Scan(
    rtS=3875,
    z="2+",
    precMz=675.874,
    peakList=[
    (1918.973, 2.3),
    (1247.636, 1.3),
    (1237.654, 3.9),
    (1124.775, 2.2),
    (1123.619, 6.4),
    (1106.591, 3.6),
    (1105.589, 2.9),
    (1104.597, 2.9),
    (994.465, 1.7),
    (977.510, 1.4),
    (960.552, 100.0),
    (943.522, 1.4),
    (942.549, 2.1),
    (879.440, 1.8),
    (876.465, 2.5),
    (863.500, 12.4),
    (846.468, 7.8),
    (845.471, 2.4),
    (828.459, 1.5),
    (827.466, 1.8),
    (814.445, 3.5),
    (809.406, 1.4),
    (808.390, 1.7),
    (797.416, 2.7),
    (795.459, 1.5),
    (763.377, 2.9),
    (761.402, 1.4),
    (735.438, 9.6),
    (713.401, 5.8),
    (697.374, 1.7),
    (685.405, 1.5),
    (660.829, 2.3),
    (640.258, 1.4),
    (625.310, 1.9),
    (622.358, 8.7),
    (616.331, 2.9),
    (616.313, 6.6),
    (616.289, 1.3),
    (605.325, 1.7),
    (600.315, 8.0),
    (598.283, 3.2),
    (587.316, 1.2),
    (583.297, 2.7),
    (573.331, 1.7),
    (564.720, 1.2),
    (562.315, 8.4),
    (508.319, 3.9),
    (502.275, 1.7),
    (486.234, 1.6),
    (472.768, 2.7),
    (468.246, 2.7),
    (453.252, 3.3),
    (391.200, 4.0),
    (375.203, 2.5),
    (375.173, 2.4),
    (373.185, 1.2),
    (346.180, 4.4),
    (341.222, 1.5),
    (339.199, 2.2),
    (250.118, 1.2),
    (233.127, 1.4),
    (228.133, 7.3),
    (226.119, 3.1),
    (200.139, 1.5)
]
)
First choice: LNYPQINFITK [confident, 99%]
Modified residues: none; Monoisotopic mass: 1349.7343 Da; Cleavages seen: 7 of 10; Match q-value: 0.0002; Precursor neutral mass: 1349.733 Da
Peaks accounted for: 508.319 y4, 622.358 y5, 735.438 y6, 863.500 y7, 960.552 y8, 1123.619 y9, 562.315 y9^2, 1237.654 y10, 228.133 b2, 391.200 b3, 616.313 b5, 605.325 y5-NH3, 846.468 y7-NH3, 942.549 y8-H2O, 943.522 y8-NH3, 1105.589 y9-H2O, 1106.591 y9-NH3, 373.185 b3-H2O, 200.139 a2, 226.119 int(PQ), 375.203 int(INF), 600.315 int(PQINF), 713.401 int(PQINFI)

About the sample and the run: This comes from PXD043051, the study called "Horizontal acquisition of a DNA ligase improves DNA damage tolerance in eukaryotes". The biological material was derived from Adineta vaga. Peptides were generated by digestion with trypsin. Recorded on timsTOF Pro.